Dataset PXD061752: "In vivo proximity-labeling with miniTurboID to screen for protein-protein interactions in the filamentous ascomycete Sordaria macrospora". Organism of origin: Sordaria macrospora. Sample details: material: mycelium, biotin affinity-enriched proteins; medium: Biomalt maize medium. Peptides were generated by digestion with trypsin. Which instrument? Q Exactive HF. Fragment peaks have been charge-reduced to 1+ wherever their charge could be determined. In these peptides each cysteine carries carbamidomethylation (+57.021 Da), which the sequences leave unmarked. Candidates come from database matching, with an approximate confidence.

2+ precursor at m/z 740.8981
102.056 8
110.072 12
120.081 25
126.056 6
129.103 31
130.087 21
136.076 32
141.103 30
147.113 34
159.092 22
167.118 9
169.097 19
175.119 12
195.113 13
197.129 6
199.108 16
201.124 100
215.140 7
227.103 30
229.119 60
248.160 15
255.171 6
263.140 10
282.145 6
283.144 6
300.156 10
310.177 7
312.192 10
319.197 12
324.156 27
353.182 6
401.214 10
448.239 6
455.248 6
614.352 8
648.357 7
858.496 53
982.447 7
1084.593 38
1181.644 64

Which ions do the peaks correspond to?
imm E 102.056
y1-H2O 129.103
y1-NH3 130.087
int(AP-CO) 141.103
y1 147.113
int(PP-CO) 167.118
int(AP) 169.097
int(PP) 195.113
int(PE-CO) 199.108
a2 201.124
int(PE) 227.103
b2 229.119
y2 248.160
b3-H2O 282.145
b3 300.156
y3 319.197
int(PPE) 324.156
y4 448.239
y6 648.357
y8 858.496
y10 1084.593
y11 1181.644

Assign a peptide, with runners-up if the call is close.
DIAPPEPLSLEATK (prob. 99%)

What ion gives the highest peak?
The identity of the m/z 201.124 peak is a2: the first 2 residues (DI), charge 1+, minus CO.

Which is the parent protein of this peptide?
BTB domain-containing protein (SMACR_07310, A0A8S8ZHR1), residues 650 to 663.